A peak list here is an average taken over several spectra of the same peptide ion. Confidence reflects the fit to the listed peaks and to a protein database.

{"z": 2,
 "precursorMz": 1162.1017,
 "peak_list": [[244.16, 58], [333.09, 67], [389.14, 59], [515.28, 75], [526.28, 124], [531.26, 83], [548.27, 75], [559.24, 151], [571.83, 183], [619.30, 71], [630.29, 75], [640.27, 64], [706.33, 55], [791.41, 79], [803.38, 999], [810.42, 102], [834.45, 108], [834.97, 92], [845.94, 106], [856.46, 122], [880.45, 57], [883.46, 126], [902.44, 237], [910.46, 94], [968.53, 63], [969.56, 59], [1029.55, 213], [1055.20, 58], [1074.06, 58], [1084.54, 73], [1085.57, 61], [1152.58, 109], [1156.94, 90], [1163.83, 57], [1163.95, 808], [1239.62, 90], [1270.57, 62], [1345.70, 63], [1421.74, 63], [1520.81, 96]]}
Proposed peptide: IC[Carbamidomethyl]DGILALLDSHLVPSAGGAESK
Certainty: 0.99
Chemical formula: C100H167N27O34S
Calculated monoisotopic mass: 2322.1889 Da
Order not fixed by the main ion series: I1-D3, G4-I5, L6-L8, H12-L13, G18-K23
Assigned peaks: {"548.27": "y6+", "619.30": "y7+", "706.33": "y8+", "803.38": "y9+", "902.44": "y10+", "1152.58": "y12+", "1239.62": "y13+", "389.14": "b3+", "559.24": "b5+", "856.46": "b8+", "969.56": "b9+", "1084.54": "b10+", "1421.74": "b13+", "1520.81": "b14+", "531.26": "a5+", "333.09": "int C[Carbamidomethyl]DG"}

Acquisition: Species of origin: Zea mays. The experiment used CID for fragmentation.